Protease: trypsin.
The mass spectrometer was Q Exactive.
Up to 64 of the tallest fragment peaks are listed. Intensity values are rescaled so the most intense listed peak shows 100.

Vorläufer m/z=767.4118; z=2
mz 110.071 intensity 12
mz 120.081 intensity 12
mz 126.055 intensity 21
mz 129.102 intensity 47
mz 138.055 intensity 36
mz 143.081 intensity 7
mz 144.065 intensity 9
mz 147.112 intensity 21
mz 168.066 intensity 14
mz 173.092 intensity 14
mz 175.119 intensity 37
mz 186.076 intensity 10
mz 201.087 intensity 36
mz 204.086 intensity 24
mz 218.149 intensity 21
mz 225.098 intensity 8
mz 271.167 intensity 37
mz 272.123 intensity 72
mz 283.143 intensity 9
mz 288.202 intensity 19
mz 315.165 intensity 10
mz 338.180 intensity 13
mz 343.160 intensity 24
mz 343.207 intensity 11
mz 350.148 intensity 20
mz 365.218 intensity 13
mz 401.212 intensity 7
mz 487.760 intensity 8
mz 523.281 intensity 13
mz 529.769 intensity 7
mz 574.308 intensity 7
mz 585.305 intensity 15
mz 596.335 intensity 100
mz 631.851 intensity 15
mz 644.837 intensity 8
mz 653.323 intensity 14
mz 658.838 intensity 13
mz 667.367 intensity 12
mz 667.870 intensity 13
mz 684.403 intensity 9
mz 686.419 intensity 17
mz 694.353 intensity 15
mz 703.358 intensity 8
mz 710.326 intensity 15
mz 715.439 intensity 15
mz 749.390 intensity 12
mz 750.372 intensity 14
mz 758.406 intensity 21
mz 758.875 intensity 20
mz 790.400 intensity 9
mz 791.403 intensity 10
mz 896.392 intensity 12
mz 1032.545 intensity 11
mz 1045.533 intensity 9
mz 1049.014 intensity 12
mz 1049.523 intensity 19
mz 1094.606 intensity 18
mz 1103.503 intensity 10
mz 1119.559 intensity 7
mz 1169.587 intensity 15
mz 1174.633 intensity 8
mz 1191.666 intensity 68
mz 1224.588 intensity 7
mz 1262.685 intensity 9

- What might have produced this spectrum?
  {"AEAAPPLRPEHFAK": "near certain, 99%"}

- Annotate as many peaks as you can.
  147.112 y1 +K, 218.149 y2 +A, 365.218 y3 +F, 1094.606 y9, 1191.666 y10 +P, 596.335 y10²⁺, 1262.685 y11 +A, 631.851 y11²⁺, 667.367 y12²⁺ +A, 201.087 b2 +AE, 272.123 b3 +A, 343.160 b4 +A, 1032.545 b10, 585.305 b11²⁺ +H, 658.838 b12²⁺ +F, 694.353 b13²⁺ +A, 129.102 y1-H2O, 1174.633 y10-NH3, 173.092 a2, 315.165 a4, 758.406 precursor-H2O²⁺, 143.081 int(AA), 110.071 imm H, 120.081 imm F, 667.870 y12²⁺ M+1

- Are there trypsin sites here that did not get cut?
  Zero.